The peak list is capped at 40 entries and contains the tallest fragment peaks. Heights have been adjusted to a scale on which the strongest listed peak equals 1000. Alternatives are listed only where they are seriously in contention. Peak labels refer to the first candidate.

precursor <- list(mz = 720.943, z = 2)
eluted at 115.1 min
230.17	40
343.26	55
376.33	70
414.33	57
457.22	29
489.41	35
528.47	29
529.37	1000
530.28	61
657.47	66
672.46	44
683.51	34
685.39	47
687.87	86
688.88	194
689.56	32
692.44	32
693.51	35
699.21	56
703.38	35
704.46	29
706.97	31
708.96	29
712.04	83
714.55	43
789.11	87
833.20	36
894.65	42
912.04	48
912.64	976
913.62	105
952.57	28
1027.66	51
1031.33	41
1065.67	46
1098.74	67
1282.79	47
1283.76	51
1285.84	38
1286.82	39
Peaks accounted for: {"y1": 376.33, "y2": 489.41, "y4": 657.47, "y5": 714.55, "y7": 912.64, "y8": 1027.66, "y9": 1098.74, "b1": 343.26, "b2": 414.33, "b3": 529.37, "b8": 952.57, "b9": 1065.67, "y7-H2O": 894.65, "parent-H2O^2": 712.04, "b3 M+1": 530.28, "y7 M+1": 913.62}
Candidates, best first:
1. [TMT6plex]-LADPTGPALK[TMT6plex] [high, 99%]
PTMs: a TMT 6/10/11-plex tag on the N-terminus and a TMT 6/10/11-plex tag on K10
Formula: C60[13C]8H115N13[15N]2O18
Matched intensity: 70%
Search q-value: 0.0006
Source protein: Septin-9 (Septin9, Q80UG5)
Location: 19-28
Organism: Mus musculus
Neutral mass: 1439.871 Da
Order not shown by the fragments: P4-T5, P7-A8

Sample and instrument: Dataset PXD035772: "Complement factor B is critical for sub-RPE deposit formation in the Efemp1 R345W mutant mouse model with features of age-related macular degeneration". Biological source: Mus musculus. Whole eyes minus lens; reduction, alkylation, ethanol-chloroform precipitation, trypsin digestion, TMT11 labelling, pooled, high-pH reversed-phase fractionation into 12 fractions, SPS-MS3 on Orbitrap Fusion Lumos. The sample was digested using trypsin. Instrument: Orbitrap Fusion Lumos (fragmentation by CID). Expect fragment mass errors of up to 0.5 m/z.